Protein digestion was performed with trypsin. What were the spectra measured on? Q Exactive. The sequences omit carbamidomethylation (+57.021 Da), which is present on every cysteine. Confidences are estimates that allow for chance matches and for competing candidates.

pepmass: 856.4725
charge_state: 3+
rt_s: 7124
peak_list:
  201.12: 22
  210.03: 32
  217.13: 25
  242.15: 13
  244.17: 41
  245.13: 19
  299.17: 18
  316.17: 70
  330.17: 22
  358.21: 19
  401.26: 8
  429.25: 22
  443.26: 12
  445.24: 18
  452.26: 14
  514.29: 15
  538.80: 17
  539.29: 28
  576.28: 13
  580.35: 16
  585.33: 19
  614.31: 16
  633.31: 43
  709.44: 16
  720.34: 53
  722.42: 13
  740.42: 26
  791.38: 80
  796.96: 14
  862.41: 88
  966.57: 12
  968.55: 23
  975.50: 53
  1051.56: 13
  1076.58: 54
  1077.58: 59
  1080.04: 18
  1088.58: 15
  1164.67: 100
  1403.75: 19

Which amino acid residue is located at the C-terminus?
K, lysine.

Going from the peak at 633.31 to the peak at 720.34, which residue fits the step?
For a gap of 87.03, the match is serine (S), with residue mass 87.03.

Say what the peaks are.
b2 at 201.12, internal-PF-CO at 217.13, y2 at 244.17, internal-PF at 245.13, internal-PFA at 316.17, b3 at 330.17, y3 at 358.21, internal-PFAL at 429.25, b4 at 443.26, y4 at 445.24, internal-PASPV at 452.26, b5 at 514.29, y5 at 576.28, b6 at 585.33, y6 at 633.31, y7 at 720.34, b15++ at 740.42, y8 at 791.38, b16++ at 796.96, y9 at 862.41, b10 at 968.55, y10 at 975.50, y11 at 1088.58, b12 at 1164.67, y14 at 1403.75

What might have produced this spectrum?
{"SLEIAAKPASPVPFALLAASGMSNPK": "fairly confident", "SIEIAAKPASPVPFALLAASGMSNPK": "doubtful"}
Leucine and isoleucine cannot be told apart here.

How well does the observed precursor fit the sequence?
The calculated value is m/z 856.4682, and the resulting error is +5.0 ppm.

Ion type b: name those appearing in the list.
b2, b3, b4, b5, b6, b10, b12, b15 and b16.

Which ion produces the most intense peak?
The peak at m/z 1164.67 comes from b12, that is, the first 12 residues (SLEIAAKPASPV), charge 1+.

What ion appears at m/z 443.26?
m/z 443.26 is due to b4, that is, the first 4 residues (SLEI), charge 1+.